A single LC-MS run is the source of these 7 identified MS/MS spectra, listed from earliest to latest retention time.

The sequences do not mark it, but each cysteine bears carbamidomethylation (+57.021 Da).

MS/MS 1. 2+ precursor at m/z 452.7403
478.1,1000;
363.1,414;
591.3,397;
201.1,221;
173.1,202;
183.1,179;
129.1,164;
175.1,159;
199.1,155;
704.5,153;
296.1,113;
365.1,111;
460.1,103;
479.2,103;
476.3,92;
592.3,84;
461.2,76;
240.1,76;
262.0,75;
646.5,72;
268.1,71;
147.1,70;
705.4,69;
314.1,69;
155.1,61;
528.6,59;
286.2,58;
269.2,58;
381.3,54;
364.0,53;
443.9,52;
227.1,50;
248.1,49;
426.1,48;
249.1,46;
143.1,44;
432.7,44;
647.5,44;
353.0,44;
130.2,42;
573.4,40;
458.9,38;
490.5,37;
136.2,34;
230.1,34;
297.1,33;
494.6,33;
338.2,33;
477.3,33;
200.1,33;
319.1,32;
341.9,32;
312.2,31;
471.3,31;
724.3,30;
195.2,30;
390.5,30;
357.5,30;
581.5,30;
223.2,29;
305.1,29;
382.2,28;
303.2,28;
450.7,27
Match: EALIDTSR
P(correct): 99%
Also possible: -
Error: -0.1 ppm
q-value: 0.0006
Assignments:
a2	173.1
y1	175.1
b2-H2O	183.1
b2	201.1
y2	262.0
a3	286.2
b3-H2O	296.1
b3	314.1
y3	363.1
y3 13C	364.0
y4-H2O	460.1
y4	478.1
y4 13C	479.2
y5	591.3
y5 13C	592.3
y6	704.5
y6 13C	705.4

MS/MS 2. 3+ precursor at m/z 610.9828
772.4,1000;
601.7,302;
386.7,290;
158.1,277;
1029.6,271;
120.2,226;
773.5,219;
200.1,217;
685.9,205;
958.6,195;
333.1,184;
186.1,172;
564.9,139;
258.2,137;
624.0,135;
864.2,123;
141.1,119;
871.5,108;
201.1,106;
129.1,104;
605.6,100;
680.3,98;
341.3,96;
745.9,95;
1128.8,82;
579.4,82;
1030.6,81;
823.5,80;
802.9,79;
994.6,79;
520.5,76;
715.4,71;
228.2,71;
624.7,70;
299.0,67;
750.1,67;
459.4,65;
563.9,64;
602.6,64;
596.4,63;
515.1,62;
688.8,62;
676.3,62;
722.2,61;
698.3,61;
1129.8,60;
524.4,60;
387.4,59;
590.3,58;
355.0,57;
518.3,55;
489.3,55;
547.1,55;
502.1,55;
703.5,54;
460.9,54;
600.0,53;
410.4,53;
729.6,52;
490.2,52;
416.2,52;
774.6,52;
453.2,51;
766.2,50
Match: NAFGAEIVASVPADEKGR
P(correct): 99%
Also possible: -
Error: -0.3 ppm
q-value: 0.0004
Assignments:
Imm-F	120.2
a2 or y1-NH3	158.1
b2	186.1
b3	333.1
y7(2+)	386.7
y4	489.3
y11(2+)	564.9
b6	590.3
y13(2+)	685.9
b7	703.5
y15(2+)	750.1
y7	772.4
y7 13C	773.5
y16(2+)	823.5
y8	871.5
y9	958.6
y10	1029.6
y10 13C	1030.6

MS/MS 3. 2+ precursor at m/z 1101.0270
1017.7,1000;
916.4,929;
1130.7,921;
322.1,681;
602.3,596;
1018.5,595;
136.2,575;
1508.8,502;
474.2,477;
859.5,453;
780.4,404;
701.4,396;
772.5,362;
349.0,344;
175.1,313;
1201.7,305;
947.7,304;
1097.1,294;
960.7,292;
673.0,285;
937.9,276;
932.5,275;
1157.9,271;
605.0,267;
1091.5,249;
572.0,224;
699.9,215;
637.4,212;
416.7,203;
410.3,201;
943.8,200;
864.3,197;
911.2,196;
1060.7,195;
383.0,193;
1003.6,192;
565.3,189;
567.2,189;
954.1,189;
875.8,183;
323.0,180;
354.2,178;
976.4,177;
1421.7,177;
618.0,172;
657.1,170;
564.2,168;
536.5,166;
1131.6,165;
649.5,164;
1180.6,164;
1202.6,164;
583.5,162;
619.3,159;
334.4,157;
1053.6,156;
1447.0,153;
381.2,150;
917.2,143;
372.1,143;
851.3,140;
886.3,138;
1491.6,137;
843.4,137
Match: TGYLEESGYALTGSAVQNGQR
P(correct): 99%
Also possible: -
Error: -0.1 ppm
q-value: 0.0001
Assignments:
Imm-Y	136.2
y1	175.1
b3	322.1
y4	474.2
b5	564.2
y5	602.3
y6	701.4
y7	772.5
b7	780.4
y8	859.5
y9	916.4
y10	1017.7
y10 13C	1018.5
b10-H2O	1053.6
y11	1130.7
y11 13C	1131.6
y12	1201.7
y12 13C	1202.6
y14	1421.7
y15	1508.8

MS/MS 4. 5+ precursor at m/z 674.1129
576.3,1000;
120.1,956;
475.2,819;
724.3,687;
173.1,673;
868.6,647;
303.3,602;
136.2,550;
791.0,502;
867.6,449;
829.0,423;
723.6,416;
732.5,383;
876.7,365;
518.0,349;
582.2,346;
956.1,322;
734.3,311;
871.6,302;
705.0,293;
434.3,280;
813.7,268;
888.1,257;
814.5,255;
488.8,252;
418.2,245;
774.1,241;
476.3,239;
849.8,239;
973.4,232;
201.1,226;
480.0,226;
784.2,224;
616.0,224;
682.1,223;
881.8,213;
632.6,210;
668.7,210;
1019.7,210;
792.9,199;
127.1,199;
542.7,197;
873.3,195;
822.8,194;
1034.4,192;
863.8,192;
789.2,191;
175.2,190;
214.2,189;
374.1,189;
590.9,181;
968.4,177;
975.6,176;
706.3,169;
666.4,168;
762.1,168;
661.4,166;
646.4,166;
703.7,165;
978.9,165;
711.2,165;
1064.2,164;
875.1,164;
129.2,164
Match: TVYGDHERFEQTYFSTYKDLYFTGDGAR
P(correct): 90%
Also possible: -
Error: +0.5 ppm
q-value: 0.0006
Assignments:
Imm-F	120.1
Imm-Y	136.2
a2	173.1
y1	175.2
b2	201.1
y3	303.3
y4	418.2
y5	475.2
y5 13C	476.3
b8(2+)	480.0
y6	576.3
b11(2+)	682.1
y7	723.6
b12(2+)	732.5

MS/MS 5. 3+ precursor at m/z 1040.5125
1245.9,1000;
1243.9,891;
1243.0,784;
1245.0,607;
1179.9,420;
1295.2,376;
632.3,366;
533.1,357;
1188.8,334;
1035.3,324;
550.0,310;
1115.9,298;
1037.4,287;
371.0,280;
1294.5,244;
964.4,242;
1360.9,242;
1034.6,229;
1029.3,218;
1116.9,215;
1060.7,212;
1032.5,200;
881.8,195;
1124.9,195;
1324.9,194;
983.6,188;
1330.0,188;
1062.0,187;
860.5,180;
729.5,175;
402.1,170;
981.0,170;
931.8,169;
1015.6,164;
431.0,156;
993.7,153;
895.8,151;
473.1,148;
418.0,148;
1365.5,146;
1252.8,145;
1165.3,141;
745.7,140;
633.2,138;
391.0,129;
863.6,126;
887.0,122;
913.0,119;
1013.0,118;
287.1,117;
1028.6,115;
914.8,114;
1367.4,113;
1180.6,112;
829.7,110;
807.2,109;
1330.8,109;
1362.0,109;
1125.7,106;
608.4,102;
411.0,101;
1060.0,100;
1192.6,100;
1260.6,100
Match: DDCAAVLQQTLDEEKATDQKLTALAESR
P(correct): 90%
Also possible: -
Error: +2.2 ppm
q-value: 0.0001
Assignments:
b3 or y3	391.0
y8(2+)	431.0
b5	533.1
b6	632.3
b6 13C	633.2
y7-H2O	729.5
y8	860.5
y16(2+)	895.8
b9-H2O	983.6
b18-H2O(2+)	993.7
precursor-H2O(3+)	1034.6
y19(2+)	1060.0
y23(2+)	1294.5
y24(2+) or b24(2+)	1330.0
y25(2+) or b25(2+)	1365.5

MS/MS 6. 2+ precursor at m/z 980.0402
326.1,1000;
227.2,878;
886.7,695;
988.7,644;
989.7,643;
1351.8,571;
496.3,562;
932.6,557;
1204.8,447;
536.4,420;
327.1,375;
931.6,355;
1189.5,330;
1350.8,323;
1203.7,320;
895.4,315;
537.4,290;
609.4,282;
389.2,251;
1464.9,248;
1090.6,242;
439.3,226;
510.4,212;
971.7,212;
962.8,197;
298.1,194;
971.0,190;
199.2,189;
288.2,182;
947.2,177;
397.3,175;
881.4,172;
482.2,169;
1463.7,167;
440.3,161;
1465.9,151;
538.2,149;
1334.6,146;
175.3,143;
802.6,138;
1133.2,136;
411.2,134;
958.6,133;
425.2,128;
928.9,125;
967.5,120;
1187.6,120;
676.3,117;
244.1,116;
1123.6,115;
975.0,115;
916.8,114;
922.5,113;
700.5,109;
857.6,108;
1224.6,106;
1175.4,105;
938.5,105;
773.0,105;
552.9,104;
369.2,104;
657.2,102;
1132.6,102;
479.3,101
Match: VAPEVIFNTGPGQIFTIR
P(correct): 99%
Also possible: -
Error: +1.7 ppm
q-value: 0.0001
Assignments:
y1	175.3
y2	288.2
a4	369.2
y3	389.2
b4	397.3
b5	496.3
y4	536.4
b6	609.4
y16(2+)	895.4
y8	931.6
precursor-H2O(2+)	971.0
y9	988.7
y11	1203.7
y12	1350.8
y13	1463.7

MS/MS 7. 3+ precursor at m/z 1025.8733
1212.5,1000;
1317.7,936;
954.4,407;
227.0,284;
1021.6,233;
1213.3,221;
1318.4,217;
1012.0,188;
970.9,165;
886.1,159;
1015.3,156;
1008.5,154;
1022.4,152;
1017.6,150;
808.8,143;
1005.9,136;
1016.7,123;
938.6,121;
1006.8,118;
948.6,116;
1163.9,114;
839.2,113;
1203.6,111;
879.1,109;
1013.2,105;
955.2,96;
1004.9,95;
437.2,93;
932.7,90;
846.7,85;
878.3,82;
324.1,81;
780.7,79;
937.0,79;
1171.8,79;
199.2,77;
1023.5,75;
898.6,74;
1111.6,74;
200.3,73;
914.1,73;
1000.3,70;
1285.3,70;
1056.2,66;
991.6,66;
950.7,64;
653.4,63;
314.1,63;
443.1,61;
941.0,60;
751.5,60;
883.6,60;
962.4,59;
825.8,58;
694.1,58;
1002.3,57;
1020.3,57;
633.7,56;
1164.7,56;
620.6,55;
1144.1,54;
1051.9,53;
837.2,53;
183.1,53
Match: TDPEPLPSEVAGLAGRPEADNLVGIFAALR
P(correct): 90%
Also possible: -
Error: -1.8 ppm
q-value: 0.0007
Assignments:
b2-H2O	199.2
b3	314.1
b4	443.1
b6	653.4
y24(3+)	808.8
y19(2+)	970.9
b20(2+)	1002.3
y20(2+)	1005.9
y23(2+)	1163.9
y24(2+)	1212.5
y26(2+)	1317.7

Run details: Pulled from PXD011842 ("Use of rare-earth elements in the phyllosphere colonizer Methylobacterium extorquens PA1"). The sample under study is from Methylorubrum extorquens PA1. The sample was digested using trypsin. Acquired on Orbitrap Fusion with HCD. Low-resolution MS/MS; allow 0.5 m/z on fragment masses.